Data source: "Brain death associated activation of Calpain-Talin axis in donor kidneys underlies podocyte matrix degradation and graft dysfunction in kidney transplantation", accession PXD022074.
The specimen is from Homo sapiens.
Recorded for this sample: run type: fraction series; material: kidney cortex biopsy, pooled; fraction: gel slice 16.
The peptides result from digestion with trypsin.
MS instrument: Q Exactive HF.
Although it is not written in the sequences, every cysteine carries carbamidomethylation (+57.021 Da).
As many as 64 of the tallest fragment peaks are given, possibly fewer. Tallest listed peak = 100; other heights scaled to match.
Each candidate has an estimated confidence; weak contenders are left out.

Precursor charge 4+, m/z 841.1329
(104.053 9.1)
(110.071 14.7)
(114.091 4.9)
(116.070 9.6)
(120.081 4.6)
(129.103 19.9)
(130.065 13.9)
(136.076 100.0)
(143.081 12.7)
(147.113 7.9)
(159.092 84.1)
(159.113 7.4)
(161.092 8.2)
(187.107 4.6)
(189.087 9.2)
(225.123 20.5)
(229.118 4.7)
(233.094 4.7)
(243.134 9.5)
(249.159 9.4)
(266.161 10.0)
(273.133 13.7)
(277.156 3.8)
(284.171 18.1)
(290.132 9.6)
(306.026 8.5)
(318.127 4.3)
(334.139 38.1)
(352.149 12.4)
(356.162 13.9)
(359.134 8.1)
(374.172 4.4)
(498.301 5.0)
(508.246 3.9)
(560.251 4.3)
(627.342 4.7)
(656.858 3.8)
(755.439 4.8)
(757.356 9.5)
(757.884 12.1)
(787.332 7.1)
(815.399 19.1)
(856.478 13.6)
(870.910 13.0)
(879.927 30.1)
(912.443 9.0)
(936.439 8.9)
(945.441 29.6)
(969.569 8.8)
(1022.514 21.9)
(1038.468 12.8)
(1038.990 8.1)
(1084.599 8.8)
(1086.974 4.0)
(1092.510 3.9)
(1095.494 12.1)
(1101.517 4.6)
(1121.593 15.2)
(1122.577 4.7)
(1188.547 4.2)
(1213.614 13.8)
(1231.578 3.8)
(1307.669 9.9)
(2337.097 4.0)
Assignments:
147.113: y1 +K
284.171: y2 +H
498.301: y4 +TL
627.342: y5 +E
755.439: y6 +K
856.478: y7 +T
969.569: y8 +L
1084.599: y9 +D
656.858: y11^2+ +VE
757.884: y13^2+ +SD
815.399: y14^2+ +D
879.927: y15^2+ +E
945.441: y16^2+ +M
1038.468: y17^2+ +W
1095.494: y18^2+ +N
1188.547: y20^2+ +SV
189.087: b2 +ST
352.149: b3 +Y
129.103: y1-H2O
266.161: y2-H2O
870.910: y15-H2O^2+
936.439: y16-H2O^2+
1086.974: y18-NH3^2+
334.139: b3-H2O
161.092: a2
159.113: int. SV-CO
187.107: int. SV
229.118: int. VE
249.159: int. YL-CO
277.156: int. YL
290.132: int. WM-CO
318.127: int. WM
359.134: int. GDW
104.053: imm. M
110.071: imm. H
136.076: imm. Y
159.092: imm. W
Proposed peptides: {"STYLGDWYSVNWMEDSDVEDLTKETLHK": "99%"}
Elemental formula: C149H217N35O52S
Calculated monoisotopic mass: 3360.5133 Da
Mass error: -3.2 ppm
Share of listed intensity explained: 70%
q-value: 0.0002
Organism: Homo sapiens